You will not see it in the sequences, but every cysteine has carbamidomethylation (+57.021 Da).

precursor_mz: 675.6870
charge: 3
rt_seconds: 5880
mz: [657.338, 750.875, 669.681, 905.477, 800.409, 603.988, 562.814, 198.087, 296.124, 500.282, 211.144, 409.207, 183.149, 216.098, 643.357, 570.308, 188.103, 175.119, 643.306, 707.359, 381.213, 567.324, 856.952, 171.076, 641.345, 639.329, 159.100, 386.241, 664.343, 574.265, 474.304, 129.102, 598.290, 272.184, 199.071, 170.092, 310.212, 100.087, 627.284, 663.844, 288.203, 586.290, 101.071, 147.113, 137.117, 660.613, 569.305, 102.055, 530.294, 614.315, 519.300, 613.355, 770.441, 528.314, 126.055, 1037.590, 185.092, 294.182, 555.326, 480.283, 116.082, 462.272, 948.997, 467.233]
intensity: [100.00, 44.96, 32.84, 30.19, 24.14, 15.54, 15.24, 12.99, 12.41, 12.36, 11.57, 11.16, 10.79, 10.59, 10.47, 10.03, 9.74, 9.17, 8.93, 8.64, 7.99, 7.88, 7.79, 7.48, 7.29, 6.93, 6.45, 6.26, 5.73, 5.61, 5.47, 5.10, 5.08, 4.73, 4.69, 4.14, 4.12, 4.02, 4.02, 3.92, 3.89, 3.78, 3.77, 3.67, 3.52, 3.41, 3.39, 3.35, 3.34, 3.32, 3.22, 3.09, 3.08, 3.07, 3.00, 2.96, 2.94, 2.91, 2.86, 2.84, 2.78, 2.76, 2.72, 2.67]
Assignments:
101.07 → a(1)
129.10 → y(1)-H2O
147.11 → y(1)
183.15 → int(PL-CO)
185.09 → int(SP)
188.10 → a(2)
198.09 → b(2)-H2O
199.07 → b(2)-NH3
211.14 → int(PL)
216.10 → b(2)
294.18 → y(2)
296.12 → b(3)-NH3
310.21 → int(PLV)
409.21 → b(4)-NH3
462.27 → y(4)
519.30 → y(9)++
562.81 → y(10)++
603.99 → y(17)+++
663.84 → y(12)++
664.34 → y(12)++ M+1
669.68 → p-H2O+++
707.36 → y(13)++
750.88 → y(14)++
800.41 → y(15)++
856.95 → y(16)++
905.48 → y(17)++
949.00 → y(18)++
1037.59 → y(9)
Putative IDs:
  QSPLVSSSDSPPRPQPAFK | confident
Theoretical neutral mass: 2024.0327 Da
Share of listed intensity explained: 52%
Protein: Reticulon-4 (RTN4, Q9NQC3)
Stretches of unproven order: S8-D9, P11-Q15, P16-A17

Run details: The sample material stems from Homo sapiens. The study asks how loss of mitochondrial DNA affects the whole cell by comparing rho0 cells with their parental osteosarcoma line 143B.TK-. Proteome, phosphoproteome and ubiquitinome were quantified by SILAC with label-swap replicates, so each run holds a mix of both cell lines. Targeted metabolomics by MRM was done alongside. Sample conditions: material: cells; strain: 143B.TK- and its rho0 derivative (mixed); method: SILAC labelling, Q Exactive; silac mix: rho0 cells versus parental 143B.TK- cells. The data were collected using HCD fragmentation.